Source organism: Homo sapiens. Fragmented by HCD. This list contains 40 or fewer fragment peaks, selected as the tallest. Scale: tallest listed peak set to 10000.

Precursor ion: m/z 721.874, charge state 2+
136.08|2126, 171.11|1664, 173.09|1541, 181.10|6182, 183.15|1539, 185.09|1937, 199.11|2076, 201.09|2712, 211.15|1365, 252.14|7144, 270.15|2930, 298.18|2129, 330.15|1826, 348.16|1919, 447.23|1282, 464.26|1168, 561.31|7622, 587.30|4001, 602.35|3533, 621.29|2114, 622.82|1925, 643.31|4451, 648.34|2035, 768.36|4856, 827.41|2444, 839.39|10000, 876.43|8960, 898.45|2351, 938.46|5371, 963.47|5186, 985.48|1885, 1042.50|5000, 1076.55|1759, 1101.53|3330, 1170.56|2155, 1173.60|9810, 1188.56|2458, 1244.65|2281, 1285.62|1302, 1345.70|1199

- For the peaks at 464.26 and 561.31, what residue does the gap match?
  The gap is 97.05, which matches proline (P), residue mass 97.05.

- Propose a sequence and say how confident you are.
  PTAPLSPMSPPGYK
Estimated confidence: 0.99

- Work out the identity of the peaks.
  y4 464.26, y5 561.31, y6 648.34, y8 876.43, y9 963.47, y11 1173.60, y11^2+ 587.30, y12 1244.65, y12^2+ 622.82, y13 1345.70, b2 199.11, b3 270.15, b11 1076.55, y4-NH3 447.23, b2-H2O 181.10, b3-H2O 252.14, a2 171.11, internal TA 173.09, internal PL-CO 183.15, internal SP 185.09, internal PL 211.15, internal PLS 298.18, Imm-Y 136.08

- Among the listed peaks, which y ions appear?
  y4, y5, y6, y8, y9, y11, y12 and y13.

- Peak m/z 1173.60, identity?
  The peak at m/z 1173.60 belongs to y11, i.e. the last 11 residues (PLSPMSPPGYK), charge 1+.